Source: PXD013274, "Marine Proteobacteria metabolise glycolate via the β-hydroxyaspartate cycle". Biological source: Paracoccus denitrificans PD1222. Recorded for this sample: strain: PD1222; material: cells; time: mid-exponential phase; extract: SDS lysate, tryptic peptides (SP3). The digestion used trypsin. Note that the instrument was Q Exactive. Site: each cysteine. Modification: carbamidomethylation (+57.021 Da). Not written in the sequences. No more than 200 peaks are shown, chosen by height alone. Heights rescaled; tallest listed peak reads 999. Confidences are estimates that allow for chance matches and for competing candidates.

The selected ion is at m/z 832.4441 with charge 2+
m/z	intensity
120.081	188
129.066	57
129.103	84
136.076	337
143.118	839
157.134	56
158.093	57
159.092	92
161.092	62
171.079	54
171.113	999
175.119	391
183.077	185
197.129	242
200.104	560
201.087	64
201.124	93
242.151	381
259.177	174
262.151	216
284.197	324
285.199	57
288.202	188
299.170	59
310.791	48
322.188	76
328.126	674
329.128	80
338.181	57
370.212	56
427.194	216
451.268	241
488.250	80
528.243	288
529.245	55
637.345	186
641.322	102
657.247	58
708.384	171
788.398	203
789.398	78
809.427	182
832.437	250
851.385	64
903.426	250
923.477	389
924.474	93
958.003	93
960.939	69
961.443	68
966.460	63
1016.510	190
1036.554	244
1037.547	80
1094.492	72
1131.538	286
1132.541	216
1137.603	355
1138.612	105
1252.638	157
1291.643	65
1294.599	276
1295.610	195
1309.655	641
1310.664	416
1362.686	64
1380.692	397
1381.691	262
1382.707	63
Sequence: LGIAGDTLNTAWYLR
Posterior probability: 99%
Next best: none
Chemical formula: C76H118N20O22
Precursor error: +0.4 ppm
Intensity explained: 55%
Bonds covered: 13 of 14
Source protein: 2-keto-3-deoxygluconate kinase (Pden_5059, A1BC75)
Residues whose order the peaks leave open: L1-G2
Peak identities:
- internal-AG, 129.066
- imm(Y), 136.076
- a2, 143.118
- y1-17, 158.093
- imm(W), 159.092
- b2, 171.113
- y1, 175.119
- internal-GIA, 242.151
- b3, 284.197
- b3 isotope, 285.199
- y2, 288.202
- internal-GIAG, 299.170
- y3, 451.268
- y4, 637.345
- y5, 708.384
- y6, 809.427
- y7, 923.477
- y7 isotope, 924.474
- y8, 1036.554
- y9, 1137.603
- y9 isotope, 1138.612
- y10, 1252.638
- y11-18, 1291.643
- y11, 1309.655
- y11 isotope, 1310.664
- y12-18, 1362.686
- y12, 1380.692
- y12 isotope, 1381.691